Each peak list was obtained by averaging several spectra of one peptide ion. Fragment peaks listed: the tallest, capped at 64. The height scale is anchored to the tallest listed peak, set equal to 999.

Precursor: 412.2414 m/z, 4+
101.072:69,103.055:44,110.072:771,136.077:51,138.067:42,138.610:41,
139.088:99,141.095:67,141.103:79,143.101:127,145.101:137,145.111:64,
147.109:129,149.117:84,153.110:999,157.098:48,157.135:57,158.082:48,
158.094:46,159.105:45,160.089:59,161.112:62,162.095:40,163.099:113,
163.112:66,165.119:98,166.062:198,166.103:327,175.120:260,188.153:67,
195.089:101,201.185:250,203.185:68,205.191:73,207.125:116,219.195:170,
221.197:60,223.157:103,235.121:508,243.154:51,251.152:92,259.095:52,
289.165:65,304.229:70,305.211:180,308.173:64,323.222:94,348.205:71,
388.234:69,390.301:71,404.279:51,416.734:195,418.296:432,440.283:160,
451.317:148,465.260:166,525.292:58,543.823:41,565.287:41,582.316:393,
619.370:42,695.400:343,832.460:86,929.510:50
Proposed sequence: (itraq8)-LLADPHLGHVNR 99%
Modified residues: an iTRAQ 8-plex tag on the N-terminus
Formula: C66[13C]7H120N23[15N]O19
Monoisotopic mass: 1644.9367 Da
Matched intensity: 38%
Protein: Lysophospholipase L2 (pldB, P07000)
Taxon: Escherichia coli
Order not shown by the fragments: L2-D4
Annotated peaks:
101.072:69 "none",103.055:44 "none",110.072:771 "imm(H)",136.077:51 "none",138.067:42 "none",138.610:41 "none",
139.088:99 "none",141.095:67 "none",141.103:79 "none",143.101:127 "none",145.101:137 "none",145.111:64 "none",
147.109:129 "none",149.117:84 "none",153.110:999 "none",157.098:48 "none",157.135:57 "none",158.082:48 "none",
158.094:46 "y1-17",159.105:45 "none",160.089:59 "none",161.112:62 "none",162.095:40 "none",163.099:113 "none",
163.112:66 "none",165.119:98 "none",166.062:198 "none",166.103:327 "none",175.120:260 "y1",188.153:67 "none",
195.089:101 "none",201.185:250 "none",203.185:68 "none",205.191:73 "none",207.125:116 "none",219.195:170 "none",
221.197:60 "none",223.157:103 "none",235.121:508 "none",243.154:51 "none",251.152:92 "none",259.095:52 "none",
289.165:65 "y2",304.229:70 "none",305.211:180 "intact tag",308.173:64 "internal-HLG",323.222:94 "none",348.205:71 "y6^2",
388.234:69 "y3",390.301:71 "a1",404.279:51 "none",416.734:195 "y7^2",418.296:432 "b1",440.283:160 "none",
451.317:148 "none",465.260:166 "y8^2",525.292:58 "y4",543.823:41 "none",565.287:41 "y5-17",582.316:393 "y5",
619.370:42 "none",695.400:343 "y6",832.460:86 "y7",929.510:50 "y8"

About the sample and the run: The biological source of the sample is Escherichia coli. Fragmented by HCD.